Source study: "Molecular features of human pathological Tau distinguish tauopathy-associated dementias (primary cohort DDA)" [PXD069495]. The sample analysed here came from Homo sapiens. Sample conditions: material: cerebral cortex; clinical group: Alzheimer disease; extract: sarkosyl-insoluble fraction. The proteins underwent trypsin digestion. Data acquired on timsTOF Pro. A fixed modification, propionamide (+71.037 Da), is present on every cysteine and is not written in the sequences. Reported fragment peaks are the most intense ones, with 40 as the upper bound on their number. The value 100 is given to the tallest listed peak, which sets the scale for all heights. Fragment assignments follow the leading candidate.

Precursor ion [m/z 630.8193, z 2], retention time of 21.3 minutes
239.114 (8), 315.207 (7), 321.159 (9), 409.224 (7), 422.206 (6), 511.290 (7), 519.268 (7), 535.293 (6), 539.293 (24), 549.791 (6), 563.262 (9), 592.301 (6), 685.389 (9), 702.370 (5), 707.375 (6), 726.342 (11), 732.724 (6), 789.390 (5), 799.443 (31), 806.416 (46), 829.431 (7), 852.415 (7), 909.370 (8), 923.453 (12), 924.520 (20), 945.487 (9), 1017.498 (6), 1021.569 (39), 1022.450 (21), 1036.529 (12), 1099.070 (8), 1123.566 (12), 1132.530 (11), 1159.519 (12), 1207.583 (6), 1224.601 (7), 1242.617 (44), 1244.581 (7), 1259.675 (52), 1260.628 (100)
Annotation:
| m/z | ion |
|---|---|
| 321.159 | y2 +CK |
| 422.206 | y3 +T |
| 535.293 | y4 +L |
| 852.415 | y7 +STE |
| 923.453 | y8 +A |
| 1036.529 | y9 +L |
| 1123.566 | y10 +S |
| 409.224 | b4 |
| 726.342 | b7 +STE |
| 1260.628 | parent |
Peptide: HSLASTELTCK
Reliability: fairly high
Precursor mass error: +4.8 ppm
Share of listed intensity explained: 29%
Taxon: Homo sapiens